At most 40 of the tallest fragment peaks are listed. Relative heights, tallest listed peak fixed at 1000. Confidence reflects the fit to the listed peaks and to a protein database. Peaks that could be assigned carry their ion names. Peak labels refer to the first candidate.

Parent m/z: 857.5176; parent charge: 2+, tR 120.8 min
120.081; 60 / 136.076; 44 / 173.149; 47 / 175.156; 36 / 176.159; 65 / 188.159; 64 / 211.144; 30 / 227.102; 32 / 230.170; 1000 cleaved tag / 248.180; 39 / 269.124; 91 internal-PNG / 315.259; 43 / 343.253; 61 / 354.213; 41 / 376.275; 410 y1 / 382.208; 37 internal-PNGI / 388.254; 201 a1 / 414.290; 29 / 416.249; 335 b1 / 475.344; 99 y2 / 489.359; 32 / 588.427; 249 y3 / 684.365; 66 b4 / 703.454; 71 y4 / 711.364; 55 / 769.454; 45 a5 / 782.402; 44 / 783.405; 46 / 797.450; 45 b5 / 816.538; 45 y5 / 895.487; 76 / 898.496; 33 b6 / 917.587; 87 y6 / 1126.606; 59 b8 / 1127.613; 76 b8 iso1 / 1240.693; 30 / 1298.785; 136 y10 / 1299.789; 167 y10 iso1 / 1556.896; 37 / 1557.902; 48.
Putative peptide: (+229.16)-WPNGITLDLVK(+229.16)
Match confidence: 0.99
Mods: a TMT 6/10/11-plex tag on the N-terminus and a TMT 6/10/11-plex tag on K11 | Molecular formula: C75[13C]8H134N16[15N]2O20 | Calculated mass: 1713.0231 Da | Cleavages seen: 8 of 10 | Taxon: Drosophila melanogaster | Precursor neutral mass: 1713.021 Da | Residues the ladder does not order: P2-G4

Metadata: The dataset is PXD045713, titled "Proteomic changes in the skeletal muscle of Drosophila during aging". The sample under study is from Drosophila melanogaster. Recorded for this sample: run type: fraction series; strain: w1118; material: thorax (skeletal muscle), male; mixed conditions: age 1 week and 8 weeks; fraction: 10. The peptides come from proteins digested with trypsin. Measured on Orbitrap Fusion (HCD).